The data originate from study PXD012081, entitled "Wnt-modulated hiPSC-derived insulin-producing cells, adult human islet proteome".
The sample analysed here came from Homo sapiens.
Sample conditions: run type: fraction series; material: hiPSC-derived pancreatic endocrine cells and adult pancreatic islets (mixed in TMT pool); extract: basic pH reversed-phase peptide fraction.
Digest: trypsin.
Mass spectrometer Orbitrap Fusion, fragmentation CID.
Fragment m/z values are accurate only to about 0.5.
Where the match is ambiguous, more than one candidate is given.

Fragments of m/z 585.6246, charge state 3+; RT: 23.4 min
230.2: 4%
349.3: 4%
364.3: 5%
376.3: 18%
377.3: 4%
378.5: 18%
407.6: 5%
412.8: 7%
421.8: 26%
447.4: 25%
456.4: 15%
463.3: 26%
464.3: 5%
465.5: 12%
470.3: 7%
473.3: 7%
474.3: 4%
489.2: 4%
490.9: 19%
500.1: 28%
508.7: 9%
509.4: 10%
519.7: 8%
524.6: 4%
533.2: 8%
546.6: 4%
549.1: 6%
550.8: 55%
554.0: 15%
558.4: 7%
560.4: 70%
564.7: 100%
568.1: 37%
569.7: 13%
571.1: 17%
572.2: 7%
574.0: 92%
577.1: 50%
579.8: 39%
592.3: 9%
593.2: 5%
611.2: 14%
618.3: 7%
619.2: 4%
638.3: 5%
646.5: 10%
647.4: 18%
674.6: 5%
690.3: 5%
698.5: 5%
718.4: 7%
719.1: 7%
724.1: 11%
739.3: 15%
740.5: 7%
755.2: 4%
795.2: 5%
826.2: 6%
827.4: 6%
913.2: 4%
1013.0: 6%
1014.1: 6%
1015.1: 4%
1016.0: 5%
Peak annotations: 376.3 y1 +K(+229.16), 463.3 y2 +S, 592.3 y3 +E, 739.3 y4 +F, 569.7 y8++, 447.4 y10+++ +SD, 618.3 b4, 378.5 b5++ +H, 421.8 b6++ +S, 465.5 b7++ +S, 508.7 b8++ +S, 560.4 y8-H2O++, 456.4 b7-H2O++, 579.8 prec-H2O+++, 377.3 y1 isotope, 464.3 y2 isotope
Sequence: (+229.16)-EGSDHSSSFESK(+229.16) [0.99]
Modified residues: a TMT 6/10/11-plex tag on the N-terminus and a TMT 6/10/11-plex tag on K12
Calculated monoisotopic mass: 1753.8525 Da
Matched intensity: 32%
Cleavages seen: 9 of 11
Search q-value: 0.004
Source protein: PHD finger protein 3 (PHF3, Q92576)
Position in protein: 700-711
Protein's organism: Homo sapiens
Order taken from the database: E1-G2, S3-D4